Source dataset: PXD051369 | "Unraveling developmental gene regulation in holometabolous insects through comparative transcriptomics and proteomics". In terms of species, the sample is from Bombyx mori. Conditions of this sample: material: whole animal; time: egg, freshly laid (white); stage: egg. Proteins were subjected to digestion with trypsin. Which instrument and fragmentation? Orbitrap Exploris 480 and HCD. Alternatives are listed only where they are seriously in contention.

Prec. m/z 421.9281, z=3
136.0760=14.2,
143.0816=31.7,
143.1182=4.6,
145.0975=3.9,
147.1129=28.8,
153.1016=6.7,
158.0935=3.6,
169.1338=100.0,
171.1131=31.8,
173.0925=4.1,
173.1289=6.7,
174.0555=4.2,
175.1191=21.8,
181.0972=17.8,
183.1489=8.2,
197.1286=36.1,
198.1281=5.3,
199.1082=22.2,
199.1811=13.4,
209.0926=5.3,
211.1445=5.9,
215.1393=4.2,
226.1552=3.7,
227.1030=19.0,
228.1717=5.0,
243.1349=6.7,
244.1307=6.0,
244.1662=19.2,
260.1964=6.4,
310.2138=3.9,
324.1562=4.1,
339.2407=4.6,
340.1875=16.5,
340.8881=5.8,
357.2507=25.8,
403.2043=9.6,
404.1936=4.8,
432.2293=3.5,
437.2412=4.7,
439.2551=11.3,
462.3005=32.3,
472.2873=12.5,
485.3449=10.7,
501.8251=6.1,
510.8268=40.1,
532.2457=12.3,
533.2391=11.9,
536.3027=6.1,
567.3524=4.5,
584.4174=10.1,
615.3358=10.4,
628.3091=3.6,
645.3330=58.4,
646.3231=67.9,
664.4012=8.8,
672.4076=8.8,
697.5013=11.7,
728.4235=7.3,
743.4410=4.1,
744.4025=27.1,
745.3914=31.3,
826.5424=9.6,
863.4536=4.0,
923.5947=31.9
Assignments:
mz,ion
147.1129,y1
260.1964,y2
357.2507,y3
485.3449,y4
584.4174,y5
697.5013,y6
826.5424,y7
923.5947,y8
462.3005,y8²⁺
510.8268,y9²⁺
340.8881,y9³⁺
143.0816,b2
244.1307,b3
339.2407,y3-H2O
501.8251,y9-H2O²⁺
324.1562,int PPE
340.1875,int PEI
437.2412,int PPEI
439.2551,int PEIV
567.3524,int PEIVK
664.4012,int PPEIVK
ID: AATPPEIVKPLK
Chance of being right: 99%
Modified residues: none; Theoretical neutral mass: 1262.7598 Da; Cleavages seen: 10 of 11; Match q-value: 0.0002; Precursor neutral mass: 1262.762 Da